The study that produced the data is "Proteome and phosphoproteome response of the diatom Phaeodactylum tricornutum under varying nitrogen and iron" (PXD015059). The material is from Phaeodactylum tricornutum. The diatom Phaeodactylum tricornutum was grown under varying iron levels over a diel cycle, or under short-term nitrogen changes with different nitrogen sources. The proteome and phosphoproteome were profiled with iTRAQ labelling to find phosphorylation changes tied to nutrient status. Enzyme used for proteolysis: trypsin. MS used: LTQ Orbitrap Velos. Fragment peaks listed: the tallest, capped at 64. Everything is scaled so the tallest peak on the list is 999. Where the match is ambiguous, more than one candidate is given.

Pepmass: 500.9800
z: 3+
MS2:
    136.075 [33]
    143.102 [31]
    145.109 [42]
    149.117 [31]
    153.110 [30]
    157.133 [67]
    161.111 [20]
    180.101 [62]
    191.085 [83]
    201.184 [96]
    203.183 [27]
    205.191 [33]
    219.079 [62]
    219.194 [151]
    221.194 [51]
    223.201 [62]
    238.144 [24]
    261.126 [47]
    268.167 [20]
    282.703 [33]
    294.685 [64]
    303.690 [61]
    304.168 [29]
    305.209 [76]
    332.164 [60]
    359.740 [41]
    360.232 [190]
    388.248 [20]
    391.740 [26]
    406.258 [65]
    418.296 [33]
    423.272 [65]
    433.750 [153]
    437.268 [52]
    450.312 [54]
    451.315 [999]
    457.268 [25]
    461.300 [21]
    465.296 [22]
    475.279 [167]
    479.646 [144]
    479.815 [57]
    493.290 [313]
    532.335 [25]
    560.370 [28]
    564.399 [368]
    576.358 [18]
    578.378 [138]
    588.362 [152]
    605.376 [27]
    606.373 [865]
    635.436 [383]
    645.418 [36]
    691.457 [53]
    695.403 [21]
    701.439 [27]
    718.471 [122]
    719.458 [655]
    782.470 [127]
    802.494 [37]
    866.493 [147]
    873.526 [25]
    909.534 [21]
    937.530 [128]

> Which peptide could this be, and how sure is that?
[+304.2054]-TSLLM[+15.9949]AIK[+304.2054]
ID confidence: very strong

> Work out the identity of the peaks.
191.085 = internal M[+15.9949]A-CO, 219.079 = internal M[+15.9949]A, 261.126 = internal LM[+15.9949], 282.703 = y2++, 305.209 = whole tag, 332.164 = internal LM[+15.9949]A, 359.740 = y4-CH4SO++, 391.740 = y4++, 406.258 = b1, 451.315 = y1, 465.296 = a2, 475.279 = b2-H2O, 479.646 = precursor-CH4SO+++, 493.290 = b2, 564.399 = y2, 578.378 = a3, 588.362 = b3-H2O, 606.373 = b3, 635.436 = y3, 691.457 = a4, 701.439 = b4-H2O, 718.471 = y4-CH4SO, 719.458 = b4, 782.470 = y4, 802.494 = b5-CH4SO, 866.493 = b5, 873.526 = b6-CH4SO, 909.534 = a6, 937.530 = b6

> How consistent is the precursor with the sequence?
Expected m/z 500.9808; deviation -1.7 ppm.

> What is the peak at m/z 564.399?
That peak, m/z 564.399, is y2: the last 2 residues (IK), charge 1+.